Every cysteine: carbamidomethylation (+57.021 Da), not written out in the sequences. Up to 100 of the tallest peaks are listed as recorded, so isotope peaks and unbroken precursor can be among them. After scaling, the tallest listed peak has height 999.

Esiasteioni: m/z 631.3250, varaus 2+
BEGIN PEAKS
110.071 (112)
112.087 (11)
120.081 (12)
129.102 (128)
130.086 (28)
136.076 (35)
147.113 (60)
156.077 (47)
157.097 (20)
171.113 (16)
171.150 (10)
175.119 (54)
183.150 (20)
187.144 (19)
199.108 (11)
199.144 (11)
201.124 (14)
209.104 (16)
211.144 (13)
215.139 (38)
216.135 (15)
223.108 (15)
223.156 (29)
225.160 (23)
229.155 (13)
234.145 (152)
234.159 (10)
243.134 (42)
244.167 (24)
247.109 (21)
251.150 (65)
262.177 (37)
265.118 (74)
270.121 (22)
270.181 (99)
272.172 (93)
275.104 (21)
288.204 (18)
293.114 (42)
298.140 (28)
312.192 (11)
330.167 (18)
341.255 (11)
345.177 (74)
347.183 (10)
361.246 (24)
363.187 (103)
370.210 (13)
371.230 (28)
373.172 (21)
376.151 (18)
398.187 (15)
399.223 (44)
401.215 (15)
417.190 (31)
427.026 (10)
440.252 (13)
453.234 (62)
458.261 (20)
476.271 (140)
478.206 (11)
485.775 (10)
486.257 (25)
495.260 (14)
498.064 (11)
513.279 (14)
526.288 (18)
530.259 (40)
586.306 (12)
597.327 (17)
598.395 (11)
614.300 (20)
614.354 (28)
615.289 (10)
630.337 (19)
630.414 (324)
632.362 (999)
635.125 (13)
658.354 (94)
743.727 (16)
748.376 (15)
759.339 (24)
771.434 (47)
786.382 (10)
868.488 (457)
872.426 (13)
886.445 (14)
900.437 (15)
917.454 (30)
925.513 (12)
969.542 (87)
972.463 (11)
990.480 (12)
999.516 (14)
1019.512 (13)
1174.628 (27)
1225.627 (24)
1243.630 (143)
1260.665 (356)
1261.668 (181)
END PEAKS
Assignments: y1+ +R at 175.12, y2+ +P at 272.17, y3+ +E at 401.22, y4+ +E at 530.26, y5+ +K at 658.35, y6+ +L at 771.43, y7+ +P at 868.49, y8+ +T at 969.54, b2+ +EY at 293.11, b8+ at 990.48, y8-H2O++ at 476.27, b2-H2O+ at 275.10, b3-H2O+ at 376.15, b8-H2O+ at 972.46, a2+ at 265.12, int. TPL at 312.19, int. LKE at 371.23, int. PLKEE at 597.33, imm(R-NH3) at 112.09, imm(Y) at 136.08
Peptide candidates:
* EYTPLKEEPR	0.99
Modified residues: none
Theoretical neutral mass: 1260.6350 Da
Precursor mass error: +0.3 ppm
Share of listed intensity explained: 24%

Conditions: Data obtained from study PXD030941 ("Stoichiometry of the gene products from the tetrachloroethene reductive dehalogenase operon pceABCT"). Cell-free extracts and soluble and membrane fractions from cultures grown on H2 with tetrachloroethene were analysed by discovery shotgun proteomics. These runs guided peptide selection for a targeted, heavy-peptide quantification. Proteolytic enzyme: trypsin. The spectra were recorded on Orbitrap Exploris 480.